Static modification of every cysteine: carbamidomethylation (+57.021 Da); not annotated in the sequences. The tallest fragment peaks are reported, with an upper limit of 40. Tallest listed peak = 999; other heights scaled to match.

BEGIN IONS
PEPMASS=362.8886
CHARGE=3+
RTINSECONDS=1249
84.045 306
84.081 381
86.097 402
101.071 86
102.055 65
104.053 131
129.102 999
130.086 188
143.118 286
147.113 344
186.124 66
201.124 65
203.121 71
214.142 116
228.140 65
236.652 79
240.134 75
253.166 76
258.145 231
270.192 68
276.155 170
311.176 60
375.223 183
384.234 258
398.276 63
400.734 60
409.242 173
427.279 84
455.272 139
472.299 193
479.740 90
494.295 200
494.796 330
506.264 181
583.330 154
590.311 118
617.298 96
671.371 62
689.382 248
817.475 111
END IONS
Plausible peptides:
  VGIKVEEGKK: 99%
PTMs: none | Elemental formula: C48H87N13O15 | Monoisotopic mass: 1085.6445 Da | Explained intensity: 53% | Bonds covered: 5 of 9
Annotation: 147.113 y1 +K, 590.311 y5, 689.382 y6 +V, 817.475 y7 +K, 409.242 y7++, 494.295 y9++ +GI, 398.276 b4, 130.086 y1-NH3, 671.371 y6-H2O, 129.102 a2, 186.124 internal GK, 84.045 imm(E-H2O), 84.081 imm(K-NH3), 86.097 imm(L/I), 102.055 imm(E)
Likely co-fragmented peptide: IRNAQMVEK (3+, m/z 363.53): 270.192 b2, 276.155 y2, 375.223 y3, 384.234 b3, 455.272 b4, 506.264 y4, 583.330 b5

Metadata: Organism: Burkholderia sp. H5.7(2011). Two Burkholderia strains isolated from uranium-contaminated soil were grown in microcosms with or without uranyl nitrate to study how they cope with uranium stress. Cell proteomes from treated and untreated cultures at day 1, the time of maximum uranium depletion, were compared by label-free shotgun proteomics alongside genome sequencing. Sample conditions: strain: SRS-46; genome: SAMN08567954; material: cells; treatment: untreated (no uranium); dose: 0 µM uranium; time: 1 day; medium: 4 M medium with 0.04% yeast extract. Proteins were subjected to digestion with trypsin. For these measurements the instrument was Q Exactive.